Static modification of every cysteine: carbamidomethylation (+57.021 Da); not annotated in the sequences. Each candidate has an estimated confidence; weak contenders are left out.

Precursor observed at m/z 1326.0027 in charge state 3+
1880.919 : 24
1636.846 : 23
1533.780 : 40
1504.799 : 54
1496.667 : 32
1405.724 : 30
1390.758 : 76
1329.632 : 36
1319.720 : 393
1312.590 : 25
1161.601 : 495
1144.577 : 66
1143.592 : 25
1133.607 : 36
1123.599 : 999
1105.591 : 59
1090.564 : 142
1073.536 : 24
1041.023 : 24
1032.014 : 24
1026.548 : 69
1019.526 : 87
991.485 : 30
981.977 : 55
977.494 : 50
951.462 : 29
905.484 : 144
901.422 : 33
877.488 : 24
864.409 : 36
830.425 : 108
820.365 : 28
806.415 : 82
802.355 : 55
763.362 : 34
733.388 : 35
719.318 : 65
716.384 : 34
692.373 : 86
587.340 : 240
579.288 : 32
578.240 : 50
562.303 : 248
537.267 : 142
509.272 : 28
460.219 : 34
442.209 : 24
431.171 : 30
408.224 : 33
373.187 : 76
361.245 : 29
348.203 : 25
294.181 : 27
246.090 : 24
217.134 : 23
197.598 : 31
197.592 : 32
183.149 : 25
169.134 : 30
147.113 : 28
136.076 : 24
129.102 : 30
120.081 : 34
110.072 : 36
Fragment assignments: 110.072 imm H | 120.081 imm F | 129.102 y1-H2O | 147.113 y1 | 183.149 a2 | 246.090 int. NM | 294.181 int. PVP | 348.203 b3 | 361.245 y3 | 373.187 int. PFQ | 408.224 int. PPVN | 431.171 int. NMNA | 460.219 int. PFQS | 537.267 b11-NH3^2 | 562.303 y10^2 | 579.288 b6 | 587.340 y5 | 692.373 b7 | 716.384 y6 | 719.318 int. PFQSMQ | 806.415 b8 | 830.425 y7 | 877.488 a9 | 905.484 b9 | 981.977 b19-H2O^2 | 1019.526 b10 | 1026.548 y9 | 1032.014 b20-NH3^2 | 1073.536 b11-NH3 | 1090.564 b11 | 1105.591 y10-H2O | 1123.599 y10 | 1133.607 a12 | 1143.592 b12-H2O | 1144.577 b12-NH3 | 1161.601 b12 | 1319.720 y12 | 1390.758 y13 | 1405.724 b14 | 1504.799 y14 | 1533.780 b15
Likeliest peptide: PLHSSGINVNAAPFQSMQTVFNMNAPVPPVNEPETLK (confident)
Elemental formula: C176H275N47O54S2; Calculated monoisotopic mass: 3974.9659 Da; Bond coverage: 20 of 36; Protein match: Caprin-1 (CAPRIN1, Q14444); Residues: 500-536; Order not fixed by the main ion series: P1-H3, S4-G6, P13-F14, S16-M23, P26-V27, P29-V30, P33-E34, T35-L36

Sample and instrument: Sample source (organism): Homo sapiens. The sample: strain: HEK293; material: cells; fraction: 08. Protease for the digest: trypsin. These are HCD spectra.